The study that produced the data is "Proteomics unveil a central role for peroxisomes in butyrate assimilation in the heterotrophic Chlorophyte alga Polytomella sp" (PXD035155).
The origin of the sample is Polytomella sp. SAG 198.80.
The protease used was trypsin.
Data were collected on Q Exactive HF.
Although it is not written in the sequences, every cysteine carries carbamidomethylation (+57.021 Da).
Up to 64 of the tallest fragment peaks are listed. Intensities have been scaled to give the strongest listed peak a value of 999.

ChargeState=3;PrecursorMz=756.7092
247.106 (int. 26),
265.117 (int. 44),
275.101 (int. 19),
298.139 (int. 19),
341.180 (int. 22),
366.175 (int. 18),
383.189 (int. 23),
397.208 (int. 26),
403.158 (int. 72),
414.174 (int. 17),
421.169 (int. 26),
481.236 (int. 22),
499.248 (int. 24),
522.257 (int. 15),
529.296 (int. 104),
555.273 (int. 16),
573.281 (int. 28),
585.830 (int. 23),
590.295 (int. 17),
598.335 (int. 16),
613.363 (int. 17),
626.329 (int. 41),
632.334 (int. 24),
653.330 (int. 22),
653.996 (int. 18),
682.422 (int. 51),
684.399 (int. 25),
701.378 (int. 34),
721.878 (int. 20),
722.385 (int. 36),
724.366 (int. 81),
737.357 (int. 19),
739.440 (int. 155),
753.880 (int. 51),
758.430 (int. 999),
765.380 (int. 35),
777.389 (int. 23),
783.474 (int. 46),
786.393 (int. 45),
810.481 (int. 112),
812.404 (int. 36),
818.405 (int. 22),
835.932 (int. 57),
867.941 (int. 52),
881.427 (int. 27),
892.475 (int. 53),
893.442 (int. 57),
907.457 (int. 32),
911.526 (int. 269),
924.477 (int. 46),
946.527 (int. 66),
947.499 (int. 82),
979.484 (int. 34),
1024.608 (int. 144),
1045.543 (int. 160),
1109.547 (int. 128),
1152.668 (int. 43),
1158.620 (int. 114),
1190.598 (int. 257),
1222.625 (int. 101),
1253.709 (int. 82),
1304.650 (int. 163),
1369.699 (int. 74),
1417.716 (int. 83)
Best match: EYQIVEHFLGSSLKDEVM[Oxidation]K
Conf.: near certain, 99%
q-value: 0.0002
Peaks accounted for: y10-CH4SO+ = 1045.543; y10+ = 1109.547; y11+ = 1222.625; y8-H2O+ = 947.499; y12+ = 1369.699; b3-H2O+ = 403.158; y15-CH4SO++ = 835.932; y16-CH4SO++ = 892.475; y15++ = 867.941; y13++ = 753.880; y16++ = 924.477; a2+ = 265.117; y6+ = 765.380; b17-NH3++ = 979.484; y6-CH4SO+ = 701.378; y5-CH4SO+ = 573.281; b7-H2O+ = 881.427; b3+ = 421.169; y6++ = 383.189; y14++ = 818.405; y13-CH4SO++ = 721.878; b2-H2O+ = 275.101; y10++ = 555.273; y4+ = 522.257